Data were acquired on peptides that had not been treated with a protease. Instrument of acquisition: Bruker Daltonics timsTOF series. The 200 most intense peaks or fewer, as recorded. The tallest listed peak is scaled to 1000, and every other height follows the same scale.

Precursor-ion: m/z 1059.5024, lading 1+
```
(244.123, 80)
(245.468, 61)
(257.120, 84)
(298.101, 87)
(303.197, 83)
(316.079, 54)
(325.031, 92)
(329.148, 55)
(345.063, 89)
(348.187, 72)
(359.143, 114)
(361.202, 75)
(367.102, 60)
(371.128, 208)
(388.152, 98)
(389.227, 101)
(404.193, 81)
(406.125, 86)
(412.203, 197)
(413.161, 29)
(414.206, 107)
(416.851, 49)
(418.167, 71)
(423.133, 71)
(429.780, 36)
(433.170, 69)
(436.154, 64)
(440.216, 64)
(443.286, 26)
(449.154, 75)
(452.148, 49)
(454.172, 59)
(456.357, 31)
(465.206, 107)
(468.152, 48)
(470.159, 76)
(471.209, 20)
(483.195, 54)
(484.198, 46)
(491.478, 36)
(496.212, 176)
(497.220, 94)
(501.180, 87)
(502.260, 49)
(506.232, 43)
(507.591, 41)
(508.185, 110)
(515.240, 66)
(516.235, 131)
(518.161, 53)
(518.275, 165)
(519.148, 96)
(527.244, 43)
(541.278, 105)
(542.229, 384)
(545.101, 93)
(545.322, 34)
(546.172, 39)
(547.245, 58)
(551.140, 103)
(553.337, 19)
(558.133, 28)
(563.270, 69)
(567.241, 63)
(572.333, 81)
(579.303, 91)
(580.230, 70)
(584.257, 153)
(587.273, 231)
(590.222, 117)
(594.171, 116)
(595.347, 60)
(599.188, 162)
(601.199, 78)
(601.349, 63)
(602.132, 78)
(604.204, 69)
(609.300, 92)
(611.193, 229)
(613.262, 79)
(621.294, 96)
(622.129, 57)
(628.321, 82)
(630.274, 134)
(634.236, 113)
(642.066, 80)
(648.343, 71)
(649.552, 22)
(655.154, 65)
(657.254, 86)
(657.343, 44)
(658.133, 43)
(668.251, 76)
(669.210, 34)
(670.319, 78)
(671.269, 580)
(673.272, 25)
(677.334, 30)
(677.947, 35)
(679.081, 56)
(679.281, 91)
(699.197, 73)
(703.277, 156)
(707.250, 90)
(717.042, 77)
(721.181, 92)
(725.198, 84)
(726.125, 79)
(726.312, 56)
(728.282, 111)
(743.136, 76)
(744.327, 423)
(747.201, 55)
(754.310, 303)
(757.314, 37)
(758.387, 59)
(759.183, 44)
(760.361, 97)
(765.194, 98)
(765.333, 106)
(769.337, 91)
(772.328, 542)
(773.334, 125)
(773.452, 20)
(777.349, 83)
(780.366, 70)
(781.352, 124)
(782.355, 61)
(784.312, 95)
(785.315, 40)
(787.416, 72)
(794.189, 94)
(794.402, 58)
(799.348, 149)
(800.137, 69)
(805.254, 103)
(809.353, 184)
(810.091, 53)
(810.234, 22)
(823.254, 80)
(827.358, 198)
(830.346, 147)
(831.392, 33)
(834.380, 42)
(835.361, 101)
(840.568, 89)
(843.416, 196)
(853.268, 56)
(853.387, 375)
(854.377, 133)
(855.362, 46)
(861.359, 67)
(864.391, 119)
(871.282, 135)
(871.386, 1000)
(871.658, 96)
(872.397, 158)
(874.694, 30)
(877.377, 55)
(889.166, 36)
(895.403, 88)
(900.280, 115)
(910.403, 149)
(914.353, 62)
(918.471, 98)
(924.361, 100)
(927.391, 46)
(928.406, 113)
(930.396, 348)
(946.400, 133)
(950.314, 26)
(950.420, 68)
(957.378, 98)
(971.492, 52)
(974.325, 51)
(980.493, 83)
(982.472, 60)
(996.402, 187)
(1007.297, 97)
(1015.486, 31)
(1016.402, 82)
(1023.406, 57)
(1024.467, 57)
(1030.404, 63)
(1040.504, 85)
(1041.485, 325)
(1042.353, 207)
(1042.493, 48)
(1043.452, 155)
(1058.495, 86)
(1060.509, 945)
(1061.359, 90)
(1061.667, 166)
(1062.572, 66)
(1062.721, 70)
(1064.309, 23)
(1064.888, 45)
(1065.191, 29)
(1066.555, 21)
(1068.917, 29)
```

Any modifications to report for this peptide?
No, none to report.

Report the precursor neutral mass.
Multiplying (m/z − 1.00728) by 1 gives a neutral mass of 1058.495 Da.

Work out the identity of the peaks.
b7 871.386, b5 671.269, b4 542.229, parent-H2O 1041.485, b6-H2O 754.310, y5 518.275, b7 isotope 872.397, b8-H2O 910.403, b8 928.406, y6-H2O 628.321, parent-H2O isotope 1042.493

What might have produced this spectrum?
HEFQETVGL (99%)

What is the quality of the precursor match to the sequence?
The computed m/z is 1059.5106; the error is therefore -7.7 ppm.